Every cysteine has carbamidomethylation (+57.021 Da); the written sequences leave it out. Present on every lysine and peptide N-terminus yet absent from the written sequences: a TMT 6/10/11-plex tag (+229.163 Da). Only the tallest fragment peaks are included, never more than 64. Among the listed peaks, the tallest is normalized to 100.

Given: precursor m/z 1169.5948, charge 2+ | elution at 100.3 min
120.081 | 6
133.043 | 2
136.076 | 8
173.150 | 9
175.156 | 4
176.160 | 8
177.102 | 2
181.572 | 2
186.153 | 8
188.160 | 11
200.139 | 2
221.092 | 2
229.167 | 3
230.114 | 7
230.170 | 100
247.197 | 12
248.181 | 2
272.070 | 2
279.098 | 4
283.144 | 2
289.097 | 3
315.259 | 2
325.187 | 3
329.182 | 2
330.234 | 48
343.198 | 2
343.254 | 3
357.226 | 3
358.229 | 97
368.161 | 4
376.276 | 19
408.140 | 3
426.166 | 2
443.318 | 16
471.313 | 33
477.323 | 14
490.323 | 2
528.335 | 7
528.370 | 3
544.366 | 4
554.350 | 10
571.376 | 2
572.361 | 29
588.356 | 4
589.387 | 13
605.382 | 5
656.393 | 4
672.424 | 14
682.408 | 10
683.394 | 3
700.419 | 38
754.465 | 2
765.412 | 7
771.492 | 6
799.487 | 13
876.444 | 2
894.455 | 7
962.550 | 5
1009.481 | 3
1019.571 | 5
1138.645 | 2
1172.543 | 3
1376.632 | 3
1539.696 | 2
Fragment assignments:
120.081 → imm. F
133.043 → imm. C(cam)
136.076 → imm. Y
221.092 → internal YG
230.114 → internal TQ
230.170 → tag ion
279.098 → internal YD
289.097 → internal CQ
325.187 → internal ITQ-18
329.182 → internal TQV
330.234 → a1
343.198 → internal ITQ
358.229 → b1
368.161 → internal YGF
376.276 → y1
408.140 → internal YDE
426.166 → internal FYD
443.318 → a2
471.313 → b2
477.323 → y2
544.366 → a3
554.350 → b3-18
572.361 → b3
588.356 → y3-17
605.382 → y3
672.424 → a4
682.408 → b4-18
683.394 → b4-17
700.419 → b4
765.412 → y4
771.492 → a5
799.487 → b5
876.444 → y5-18
894.455 → y5
962.550 → b6
1009.481 → y6
1019.571 → b7
1172.543 → y7
1376.632 → y9
1539.696 → y10
Candidate: QITQVYGFYDECQTK (99%)
Mods: only the fixed ones | Chemical formula: C99[13C]8H162N22[15N]2O32S | Monoisotopic mass: 2337.1717 Da | Error: +1.4 ppm | Protein: Serine/threonine-protein phosphatase 6 catalytic subunit (Ppp6c, Q9CQR6)

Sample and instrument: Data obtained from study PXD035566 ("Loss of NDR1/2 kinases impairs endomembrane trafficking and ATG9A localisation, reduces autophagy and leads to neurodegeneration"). Taxon: Mus musculus. Proteolysis was carried out with trypsin. Fragmentation by HCD; spectra measured on Orbitrap Eclipse.